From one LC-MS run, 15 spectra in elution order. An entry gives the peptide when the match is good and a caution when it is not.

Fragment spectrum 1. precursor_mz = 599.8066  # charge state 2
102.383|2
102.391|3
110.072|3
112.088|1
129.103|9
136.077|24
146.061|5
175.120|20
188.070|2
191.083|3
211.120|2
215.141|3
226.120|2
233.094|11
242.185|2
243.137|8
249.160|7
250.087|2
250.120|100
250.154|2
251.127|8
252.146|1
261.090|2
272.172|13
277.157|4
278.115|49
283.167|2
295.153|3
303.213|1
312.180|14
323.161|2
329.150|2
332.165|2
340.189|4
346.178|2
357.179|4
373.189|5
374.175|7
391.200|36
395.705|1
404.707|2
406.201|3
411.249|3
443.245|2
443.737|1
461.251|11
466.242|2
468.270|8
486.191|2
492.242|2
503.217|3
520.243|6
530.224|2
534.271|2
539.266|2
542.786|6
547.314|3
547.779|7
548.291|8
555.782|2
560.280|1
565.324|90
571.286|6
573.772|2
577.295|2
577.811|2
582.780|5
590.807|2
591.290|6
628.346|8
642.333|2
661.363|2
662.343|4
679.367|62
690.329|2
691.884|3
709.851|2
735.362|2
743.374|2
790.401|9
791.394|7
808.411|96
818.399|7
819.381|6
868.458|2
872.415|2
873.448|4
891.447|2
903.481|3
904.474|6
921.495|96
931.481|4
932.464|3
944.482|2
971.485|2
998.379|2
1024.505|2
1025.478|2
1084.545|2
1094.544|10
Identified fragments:
175.120,y1
312.180,y2
411.249,y3
468.270,y4
565.324,y5
283.167,y5++
679.367,y6
340.189,y6++
808.411,y7
404.707,y7++
921.495,y8
461.251,y8++
542.786,y9++
278.115,b2
391.200,b3
520.243,b4
295.153,y2-NH3
662.343,y6-NH3
790.401,y7-H2O
395.705,y7-H2O++
903.481,y8-H2O
904.474,y8-NH3
534.271,y9-NH3++
261.090,b2-NH3
373.189,b3-H2O
374.175,b3-NH3
503.217,b4-NH3
250.120,a2
591.290,p-NH3++
215.141,LE-CO internal
243.137,LE internal
249.160,YL-CO internal
277.157,YL internal
357.179,LEN internal
406.201,YLE internal
110.072,H immonium
112.088,R-NH3 immonium
136.077,Y immonium
Leading candidate: NYLENPGVHR
Probability correct: 99%
Matched intensity: 77%
Measured neutral mass: 1197.599 Da

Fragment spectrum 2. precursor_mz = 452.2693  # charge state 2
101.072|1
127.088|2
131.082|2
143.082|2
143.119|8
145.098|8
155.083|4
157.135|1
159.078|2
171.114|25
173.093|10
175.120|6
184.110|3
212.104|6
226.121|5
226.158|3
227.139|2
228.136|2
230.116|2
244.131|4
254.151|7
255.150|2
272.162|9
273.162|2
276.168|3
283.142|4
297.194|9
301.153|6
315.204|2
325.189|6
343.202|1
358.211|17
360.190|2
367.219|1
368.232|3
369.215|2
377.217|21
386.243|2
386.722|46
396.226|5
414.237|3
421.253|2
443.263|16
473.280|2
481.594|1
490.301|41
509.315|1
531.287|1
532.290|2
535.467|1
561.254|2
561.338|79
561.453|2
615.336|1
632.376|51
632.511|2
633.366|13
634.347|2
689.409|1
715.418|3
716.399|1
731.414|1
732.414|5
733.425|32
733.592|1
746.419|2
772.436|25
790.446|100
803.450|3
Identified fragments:
175.120,y1
276.168,y2
377.217,y3
490.301,y4
561.338,y5
632.376,y6
733.425,y7
367.219,y7++
790.446,y8
171.114,b2
272.162,b3
343.202,b4
414.237,b5
360.190,y3-NH3
715.418,y7-H2O
716.399,y7-NH3
358.211,y7-H2O++
772.436,y8-H2O
386.722,y8-H2O++
254.151,b3-H2O
325.189,b4-H2O
396.226,b5-H2O
509.315,b6-H2O
143.119,a2
315.204,a4
386.243,a5
443.263,p-H2O++
131.082,GT-CO internal
143.082,AA internal
145.098,TA-CO internal
155.083,TA-H2O internal
159.078,GT internal
173.093,TA internal
212.104,GTA-H2O internal
226.121,TAA-H2O internal
230.116,GTA internal
244.131,TAA internal
301.153,GTAA internal
Leading candidate: IGTAALTTR
Probability correct: 99%
Matched intensity: 88%
Measured neutral mass: 902.524 Da

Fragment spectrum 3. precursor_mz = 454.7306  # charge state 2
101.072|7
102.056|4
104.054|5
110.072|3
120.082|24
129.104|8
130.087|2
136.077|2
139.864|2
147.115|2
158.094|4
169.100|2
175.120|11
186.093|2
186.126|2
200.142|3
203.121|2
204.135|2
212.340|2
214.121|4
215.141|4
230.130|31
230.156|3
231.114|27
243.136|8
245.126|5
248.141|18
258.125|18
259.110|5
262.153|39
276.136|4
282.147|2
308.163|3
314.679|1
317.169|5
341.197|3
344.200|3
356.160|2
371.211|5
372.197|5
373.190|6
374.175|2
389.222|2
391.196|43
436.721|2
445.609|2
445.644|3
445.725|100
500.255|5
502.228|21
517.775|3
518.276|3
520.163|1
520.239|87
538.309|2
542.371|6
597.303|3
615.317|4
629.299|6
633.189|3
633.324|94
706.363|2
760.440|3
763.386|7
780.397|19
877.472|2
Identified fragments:
175.120,y1
262.153,y2
391.196,y3
520.239,y4
633.324,y5
317.169,y5++
780.397,y6
276.136,b2
389.222,b3
158.094,y1-NH3
245.126,y2-NH3
502.228,y4-H2O
615.317,y5-H2O
308.163,y5-H2O++
258.125,b2-H2O
259.110,b2-NH3
371.211,b3-H2O
372.197,b3-NH3
500.255,b4-H2O
629.299,b5-H2O
101.072,a1
248.141,a2
445.725,p-H2O++
215.141,LE-CO internal
243.136,LE internal
102.056,E immonium
120.082,F immonium
Leading candidate: QFLEESR
Probability correct: 99%
Matched intensity: 77%
Measured neutral mass: 907.447 Da

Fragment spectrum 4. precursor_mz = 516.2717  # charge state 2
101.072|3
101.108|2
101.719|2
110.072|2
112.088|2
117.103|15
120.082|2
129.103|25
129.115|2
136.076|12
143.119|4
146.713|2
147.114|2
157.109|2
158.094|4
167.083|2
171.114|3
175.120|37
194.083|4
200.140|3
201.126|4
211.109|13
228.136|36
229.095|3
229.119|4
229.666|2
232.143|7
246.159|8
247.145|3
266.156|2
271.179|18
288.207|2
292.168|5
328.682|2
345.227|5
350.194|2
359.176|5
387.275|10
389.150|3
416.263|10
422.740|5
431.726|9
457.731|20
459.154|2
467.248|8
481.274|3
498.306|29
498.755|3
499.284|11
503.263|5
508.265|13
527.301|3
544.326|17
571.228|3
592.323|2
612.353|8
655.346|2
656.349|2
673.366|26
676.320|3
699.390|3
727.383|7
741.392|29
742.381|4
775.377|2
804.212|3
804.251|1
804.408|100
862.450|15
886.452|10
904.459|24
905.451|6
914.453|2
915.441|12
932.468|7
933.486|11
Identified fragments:
175.120,y1
232.143,y2
345.227,y3
416.263,y4
544.326,y5
673.366,y6
804.408,y7
932.468,y8
228.136,b2
359.176,b3
157.109,y1-H2O
158.094,y1-NH3
527.301,y5-NH3
914.453,y8-H2O
915.441,y8-NH3
457.731,y8-H2O++
211.109,b2-NH3
200.140,a2
143.119,LG-CO internal
171.114,LG internal
389.150,QME internal
101.072,Q immonium
112.088,R-NH3 immonium
129.115,R immonium
Leading candidate: VQMEQALGR
Probability correct: 99%
Matched intensity: 48%
Measured neutral mass: 1030.529 Da

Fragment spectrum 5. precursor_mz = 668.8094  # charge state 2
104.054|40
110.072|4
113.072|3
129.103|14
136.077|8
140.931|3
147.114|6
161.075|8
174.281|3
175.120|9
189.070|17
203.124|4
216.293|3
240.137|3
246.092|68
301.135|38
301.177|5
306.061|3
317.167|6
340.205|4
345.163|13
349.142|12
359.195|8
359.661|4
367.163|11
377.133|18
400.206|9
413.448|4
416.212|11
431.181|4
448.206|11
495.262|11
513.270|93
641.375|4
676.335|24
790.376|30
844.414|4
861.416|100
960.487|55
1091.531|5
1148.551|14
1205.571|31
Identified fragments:
147.114,y1
359.195,y3
416.212,y4
513.270,y5
676.335,y6
790.376,y7
861.416,y8
960.487,y9
1091.531,y10
1148.551,y11
1205.571,y12
189.070,b2
246.092,b3
377.133,b4
129.103,y1-H2O
495.262,y5-H2O
161.075,a2
345.163,GGMV internal
367.163,PGPD internal
104.054,M immonium
136.077,Y immonium
Leading candidate: MGGMVANYPGPDK
Probability correct: 99%
Matched intensity: 81%
Measured neutral mass: 1335.604 Da

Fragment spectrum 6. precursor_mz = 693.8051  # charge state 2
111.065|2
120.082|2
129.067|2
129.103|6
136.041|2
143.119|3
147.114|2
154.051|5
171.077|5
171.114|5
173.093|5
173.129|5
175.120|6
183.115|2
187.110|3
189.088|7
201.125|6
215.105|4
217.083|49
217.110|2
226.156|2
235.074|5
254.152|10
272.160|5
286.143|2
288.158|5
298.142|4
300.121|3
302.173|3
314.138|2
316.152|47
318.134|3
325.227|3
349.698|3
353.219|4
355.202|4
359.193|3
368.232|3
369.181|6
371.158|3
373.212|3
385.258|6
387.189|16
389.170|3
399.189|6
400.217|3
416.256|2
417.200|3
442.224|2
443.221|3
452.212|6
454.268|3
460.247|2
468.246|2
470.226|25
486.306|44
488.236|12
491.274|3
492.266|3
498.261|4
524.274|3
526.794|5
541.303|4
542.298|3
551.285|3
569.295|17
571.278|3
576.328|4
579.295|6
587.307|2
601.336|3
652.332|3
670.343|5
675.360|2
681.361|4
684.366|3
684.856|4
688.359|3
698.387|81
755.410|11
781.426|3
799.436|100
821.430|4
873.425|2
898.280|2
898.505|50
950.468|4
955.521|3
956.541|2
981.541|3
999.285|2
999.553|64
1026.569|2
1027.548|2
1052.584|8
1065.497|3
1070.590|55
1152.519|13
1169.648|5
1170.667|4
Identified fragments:
175.120,y1
492.266,y4
579.295,y5
821.430,y7
950.468,y8
1065.497,y9
1152.519,y10
235.074,b2
675.360,y6-NH3
171.077,b2-CH4SO
Leading candidate: SM[+15.9949]SDEEISSMVR
Probability correct: 90%
Matched intensity: 6%
Measured neutral mass: 1385.596 Da
Probably mixed in: TDVATVTPDTPLR [z=2] - b2 217.083, b3 316.152, y3 385.258, b4 387.189, y4 486.306, b5 488.236, b6 587.307, y5 601.336, b7 688.359, y6 698.387, y7 799.436, y8 898.505, y9 999.553, y10 1070.590

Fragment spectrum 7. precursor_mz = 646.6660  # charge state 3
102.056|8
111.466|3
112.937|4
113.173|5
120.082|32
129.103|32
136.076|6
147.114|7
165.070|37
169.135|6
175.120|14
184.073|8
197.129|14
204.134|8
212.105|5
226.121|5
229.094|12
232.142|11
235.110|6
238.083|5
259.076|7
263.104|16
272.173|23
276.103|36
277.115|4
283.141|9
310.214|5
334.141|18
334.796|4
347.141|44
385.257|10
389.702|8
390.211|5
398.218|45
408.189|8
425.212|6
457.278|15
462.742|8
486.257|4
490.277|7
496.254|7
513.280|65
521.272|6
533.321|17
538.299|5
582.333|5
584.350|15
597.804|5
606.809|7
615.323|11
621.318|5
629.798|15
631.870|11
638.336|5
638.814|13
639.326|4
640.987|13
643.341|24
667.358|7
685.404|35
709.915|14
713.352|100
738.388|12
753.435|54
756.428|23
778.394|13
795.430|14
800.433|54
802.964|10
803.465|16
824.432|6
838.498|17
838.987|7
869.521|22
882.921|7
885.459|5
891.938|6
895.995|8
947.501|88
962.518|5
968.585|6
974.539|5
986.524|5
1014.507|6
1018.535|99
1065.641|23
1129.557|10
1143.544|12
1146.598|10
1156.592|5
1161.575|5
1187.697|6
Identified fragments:
175.120,y1
795.430,y6
398.218,y6++
462.742,y7++
713.352,y12++
513.280,b5
667.358,b7
738.388,b8
885.459,b9
1014.507,b10
1143.544,b11
778.394,y6-NH3
389.702,y6-NH3++
882.921,y16-NH3++
496.254,b5-NH3
640.987,p-NH3+++
226.121,PGA internal
621.318,PGFYR internal
102.056,E immonium
120.082,F immonium
136.076,Y immonium
Leading candidate: RVAADPGAFEEPGFYRR
Probability correct: 90%
Matched intensity: 27%
Measured neutral mass: 1936.976 Da
Probably mixed in: M[+15.9949]QAFDTAQLPR [z=2] - y2 272.173, b2 276.103, b3 347.141, y3 385.257, y5 584.350, y6 685.404, y7 800.433, y8 947.501, y9 1018.535, y10 1146.598

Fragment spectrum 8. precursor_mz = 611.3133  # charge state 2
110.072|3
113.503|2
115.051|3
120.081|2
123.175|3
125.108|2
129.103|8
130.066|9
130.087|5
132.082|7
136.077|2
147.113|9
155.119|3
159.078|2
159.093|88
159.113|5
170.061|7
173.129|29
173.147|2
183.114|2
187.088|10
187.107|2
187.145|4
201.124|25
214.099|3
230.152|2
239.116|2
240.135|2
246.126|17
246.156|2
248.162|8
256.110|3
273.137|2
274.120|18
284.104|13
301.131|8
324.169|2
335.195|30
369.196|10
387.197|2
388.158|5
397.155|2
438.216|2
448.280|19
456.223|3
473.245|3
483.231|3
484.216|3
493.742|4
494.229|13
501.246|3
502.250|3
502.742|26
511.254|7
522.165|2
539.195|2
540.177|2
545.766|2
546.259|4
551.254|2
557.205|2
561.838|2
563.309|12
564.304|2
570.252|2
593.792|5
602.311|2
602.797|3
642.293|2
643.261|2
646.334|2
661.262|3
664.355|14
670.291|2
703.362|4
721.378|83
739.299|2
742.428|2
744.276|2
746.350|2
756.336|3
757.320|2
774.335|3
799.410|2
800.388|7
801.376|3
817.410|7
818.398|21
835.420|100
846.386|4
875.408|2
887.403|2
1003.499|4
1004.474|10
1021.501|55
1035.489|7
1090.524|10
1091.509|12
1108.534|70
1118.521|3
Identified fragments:
147.113,y1
248.162,y2
335.195,y3
448.280,y4
563.309,y5
664.355,y6
721.378,y7
835.420,y8
1021.501,y9
511.254,y9++
1108.534,y10
201.124,b2
501.246,b4
129.103,y1-H2O
130.087,y1-NH3
230.152,y2-H2O
324.169,y6-NH3++
703.362,y7-H2O
817.410,y8-H2O
818.398,y8-NH3
1003.499,y9-H2O
1004.474,y9-NH3
502.250,y9-H2O++
502.742,y9-NH3++
1090.524,y10-H2O
1091.509,y10-NH3
545.766,y10-H2O++
546.259,y10-NH3++
183.114,b2-H2O
369.196,b3-H2O
642.293,b6-NH3
756.336,b7-H2O
757.320,b7-NH3
173.129,a2
602.311,p-H2O++
602.797,p-NH3++
159.078,GT internal
246.126,SW-CO internal
256.110,SW-H2O internal
273.137,WN-CO internal
274.120,SW internal
301.131,WN internal
159.093,W immonium
Leading candidate: ISWNGTDISTK
Probability correct: 99%
Matched intensity: 79%
Measured neutral mass: 1220.612 Da

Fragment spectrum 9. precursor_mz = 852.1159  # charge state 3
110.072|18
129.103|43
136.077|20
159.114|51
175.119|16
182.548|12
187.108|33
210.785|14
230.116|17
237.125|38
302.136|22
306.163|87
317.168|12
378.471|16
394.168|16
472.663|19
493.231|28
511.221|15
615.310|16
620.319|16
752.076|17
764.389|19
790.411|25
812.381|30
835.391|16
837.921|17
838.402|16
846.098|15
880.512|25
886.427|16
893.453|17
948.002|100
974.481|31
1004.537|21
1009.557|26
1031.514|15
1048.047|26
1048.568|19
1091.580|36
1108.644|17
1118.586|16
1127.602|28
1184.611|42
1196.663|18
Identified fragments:
175.119,y1
880.512,y7
1009.557,y8
948.002,y16++
1004.537,y17++
1091.580,y19++
1184.611,y21++
187.108,b2
302.136,b3
837.921,b16++
1118.586,y20-NH3++
764.389,b15-H2O++
159.114,a2
846.098,p-H2O+++
110.072,H immonium
Leading candidate: SVDASSLPHKAEHSVEFQAVFLR
Probability correct: 90%
Matched intensity: 41%
Measured neutral mass: 2553.326 Da

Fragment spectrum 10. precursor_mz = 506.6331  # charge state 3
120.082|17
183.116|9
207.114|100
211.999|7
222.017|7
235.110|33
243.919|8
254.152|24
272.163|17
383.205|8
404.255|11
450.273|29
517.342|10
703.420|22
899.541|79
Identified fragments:
404.255,y3
517.342,y4
703.420,y5
899.541,y7
450.273,y7++
235.110,b2
207.114,a2
254.152,LSA-H2O internal
272.163,LSA internal
120.082,F immonium
Leading candidate: SFLSAIPVWIKEK
Probability correct: 90%
Matched intensity: 90%
Measured neutral mass: 1516.877 Da

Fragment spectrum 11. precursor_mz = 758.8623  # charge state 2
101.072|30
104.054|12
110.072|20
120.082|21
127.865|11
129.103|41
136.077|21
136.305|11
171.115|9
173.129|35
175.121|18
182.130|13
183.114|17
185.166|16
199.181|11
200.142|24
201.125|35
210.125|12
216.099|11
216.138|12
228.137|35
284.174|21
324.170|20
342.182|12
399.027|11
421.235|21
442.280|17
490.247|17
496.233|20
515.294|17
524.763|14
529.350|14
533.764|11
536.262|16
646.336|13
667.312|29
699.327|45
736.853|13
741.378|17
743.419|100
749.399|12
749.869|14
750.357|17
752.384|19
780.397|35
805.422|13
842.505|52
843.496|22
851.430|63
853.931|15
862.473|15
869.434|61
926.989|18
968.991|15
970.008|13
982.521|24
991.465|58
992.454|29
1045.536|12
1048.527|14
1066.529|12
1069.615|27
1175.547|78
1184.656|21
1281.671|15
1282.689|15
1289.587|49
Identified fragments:
175.121,y1
991.465,y7
496.233,y7++
1175.547,y9
1289.587,y10
228.137,b2
342.182,b3
210.125,b2-H2O
324.170,b3-H2O
101.072,a1
200.142,a2
749.869,p-H2O++
750.357,p-NH3++
104.054,M immonium
120.082,F immonium
136.077,Y immonium
Leading candidate: QVNPSPYMFFMR
Probability correct: 90%
Matched intensity: 28%
Measured neutral mass: 1515.710 Da

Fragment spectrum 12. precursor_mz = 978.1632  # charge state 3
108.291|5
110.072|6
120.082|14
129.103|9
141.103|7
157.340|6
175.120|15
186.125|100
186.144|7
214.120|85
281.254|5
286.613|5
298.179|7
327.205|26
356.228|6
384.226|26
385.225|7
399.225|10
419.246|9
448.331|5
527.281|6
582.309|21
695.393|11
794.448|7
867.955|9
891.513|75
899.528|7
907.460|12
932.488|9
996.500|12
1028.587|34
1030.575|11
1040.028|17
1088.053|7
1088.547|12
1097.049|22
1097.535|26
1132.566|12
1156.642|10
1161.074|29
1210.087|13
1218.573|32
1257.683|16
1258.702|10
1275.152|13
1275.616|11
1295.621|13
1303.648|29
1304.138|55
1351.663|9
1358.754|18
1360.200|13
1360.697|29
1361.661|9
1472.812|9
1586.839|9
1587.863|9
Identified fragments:
175.120,y1
419.246,y3
582.309,y4
695.393,y5
794.448,y6
891.513,y7
1028.587,y8
1156.642,y9
1257.683,y10
1358.754,y11
1586.839,y13
996.500,y16++
1040.028,y17++
1097.049,y18++
1132.566,y19++
1161.074,y20++
1218.573,y21++
1275.152,y22++
1303.648,y23++
1360.200,y24++
214.120,b2
327.205,b3
384.226,b4
1088.053,y18-H2O++
1088.547,y18-NH3++
1210.087,y21-NH3++
1351.663,y24-NH3++
186.125,a2
399.225,LGLD internal
110.072,H immonium
120.082,F immonium
1360.697,y24++ iso1
Leading candidate: NVLGLDGANSEEFDLTTQHPVIYLMR
Probability correct: 99%
Matched intensity: 74%
Measured neutral mass: 2931.468 Da

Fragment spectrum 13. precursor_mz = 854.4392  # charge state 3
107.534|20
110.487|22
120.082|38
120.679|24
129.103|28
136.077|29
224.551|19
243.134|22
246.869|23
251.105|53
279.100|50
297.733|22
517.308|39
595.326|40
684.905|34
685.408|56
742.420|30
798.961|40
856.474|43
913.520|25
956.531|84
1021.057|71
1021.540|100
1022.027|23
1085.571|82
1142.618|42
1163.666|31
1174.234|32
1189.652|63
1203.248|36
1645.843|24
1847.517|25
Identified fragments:
517.308,y5
684.905,y13++
742.420,y14++
798.961,y15++
856.474,y16++
956.531,y18++
1021.057,y19++
1085.571,y20++
279.100,b2
251.105,a2
243.134,LE internal
136.077,Y immonium
685.408,y13++ iso1
Leading candidate: DYLEESLDLDGLPVRLTDTAGLR
Probability correct: 90%
Matched intensity: 50%
Measured neutral mass: 2560.296 Da

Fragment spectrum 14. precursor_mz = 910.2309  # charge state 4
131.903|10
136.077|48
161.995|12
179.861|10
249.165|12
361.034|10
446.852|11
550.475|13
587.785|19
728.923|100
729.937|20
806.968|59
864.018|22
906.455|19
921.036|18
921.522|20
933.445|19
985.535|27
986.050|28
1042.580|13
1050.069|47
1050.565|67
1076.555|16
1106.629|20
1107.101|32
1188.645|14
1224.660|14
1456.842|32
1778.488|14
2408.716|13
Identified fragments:
1456.842,y13
728.923,y13++
806.968,y15++
921.036,y17++
985.535,y18++
1050.069,y19++
933.445,b8
136.077,Y immonium
1050.565,y19++ iso1
Leading candidate: WYGQGEVLSTAAYIEEDLGVPVALTKANKDMIR
Probability correct: 60%
Alternatives: something else (confidence 40%)
Measured neutral mass: 3636.894 Da

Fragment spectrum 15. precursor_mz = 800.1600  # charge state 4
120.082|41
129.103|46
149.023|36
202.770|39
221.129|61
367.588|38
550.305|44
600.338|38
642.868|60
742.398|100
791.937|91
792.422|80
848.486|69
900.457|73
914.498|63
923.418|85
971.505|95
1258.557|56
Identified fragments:
600.338,y6
900.457,y10
971.505,y11
550.305,y12++
742.398,y16++
791.937,y17++
848.486,y18++
923.418,b10
1258.557,b13
120.082,F immonium
Leading candidate: TPASAFGGYAYDGLMLVAEAIKAGGDASPAGIR
Probability correct: 90%
Matched intensity: 62%
Measured neutral mass: 3196.611 Da

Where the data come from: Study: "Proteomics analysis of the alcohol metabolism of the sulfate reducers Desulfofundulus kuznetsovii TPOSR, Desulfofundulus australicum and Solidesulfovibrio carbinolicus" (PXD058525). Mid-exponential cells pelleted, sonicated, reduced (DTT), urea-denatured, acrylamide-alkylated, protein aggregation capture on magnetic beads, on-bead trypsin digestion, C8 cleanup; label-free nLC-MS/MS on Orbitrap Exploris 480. Conditions of this sample: material: cells; genotype: wild type; treatment: electron donor: ethanol; dose: 20 mM; medium: sulfate basal medium with cobalt and vitamin B12; time: mid-exponential phase. Digestion enzyme: trypsin. How were the spectra acquired? On Orbitrap Exploris 480, using HCD.